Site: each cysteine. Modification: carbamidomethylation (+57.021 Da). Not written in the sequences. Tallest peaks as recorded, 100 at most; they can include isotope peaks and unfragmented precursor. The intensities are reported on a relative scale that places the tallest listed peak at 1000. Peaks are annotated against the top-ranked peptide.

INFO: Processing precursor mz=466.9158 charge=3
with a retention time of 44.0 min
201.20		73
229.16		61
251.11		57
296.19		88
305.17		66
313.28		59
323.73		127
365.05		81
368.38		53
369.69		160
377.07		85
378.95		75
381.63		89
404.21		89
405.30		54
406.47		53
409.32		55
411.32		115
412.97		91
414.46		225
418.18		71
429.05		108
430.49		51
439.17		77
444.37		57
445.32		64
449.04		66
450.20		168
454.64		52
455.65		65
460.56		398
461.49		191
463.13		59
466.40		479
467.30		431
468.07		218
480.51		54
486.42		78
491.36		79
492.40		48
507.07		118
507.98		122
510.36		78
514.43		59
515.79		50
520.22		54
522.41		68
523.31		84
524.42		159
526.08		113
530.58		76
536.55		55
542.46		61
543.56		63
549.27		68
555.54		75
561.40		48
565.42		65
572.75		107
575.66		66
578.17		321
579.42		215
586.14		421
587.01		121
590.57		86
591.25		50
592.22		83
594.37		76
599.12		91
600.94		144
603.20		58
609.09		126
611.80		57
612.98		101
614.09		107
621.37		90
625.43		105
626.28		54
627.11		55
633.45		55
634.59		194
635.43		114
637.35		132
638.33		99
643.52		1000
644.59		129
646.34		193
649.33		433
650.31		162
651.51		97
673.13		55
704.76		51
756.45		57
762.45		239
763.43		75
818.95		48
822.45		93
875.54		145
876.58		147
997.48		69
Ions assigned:
mz,ion
404.21,y3 +TQR
491.36,y4 +S
578.17,y5 +S
649.33,y6 +A
762.45,y7 +L
381.63,y7++
875.54,y8 +L
507.07,y9++ +H
542.46,y10++ +A
586.14,y11++ +S
643.52,y12++ +D
229.16,b2 +LD
524.42,b5 +SAH
637.35,b6 +L
411.32,b8++ +LA
612.98,b12++
201.20,a2
650.31,y6 iso1
763.43,y7 iso1
Possible peptides: {"LDSAHLLASSTQR": "very high, 99%"}
Mods: none
Molecular formula: C58H99N19O21
Monoisotopic mass: 1397.7263 Da
Share of listed intensity explained: 32%
Bond coverage: 11 of 12
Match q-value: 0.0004
Protein match: AP-3 complex subunit delta-1 (AP3D1, O14617)
Residues: 463-475
Species: Homo sapiens
Measured neutral mass: 1397.726 Da
Order taken from the database: T11-Q12

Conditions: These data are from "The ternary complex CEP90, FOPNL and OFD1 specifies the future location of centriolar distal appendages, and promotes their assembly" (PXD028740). Organism: Homo sapiens. The sample: strain: HEK293 Flp-In T-REx; material: centrosome-nucleus complexes; extract: streptavidin pull-down (BioID). Cleaved with trypsin. Fragmentation by CID; spectra measured on Orbitrap Fusion. Fragment tolerance: 0.5 m/z.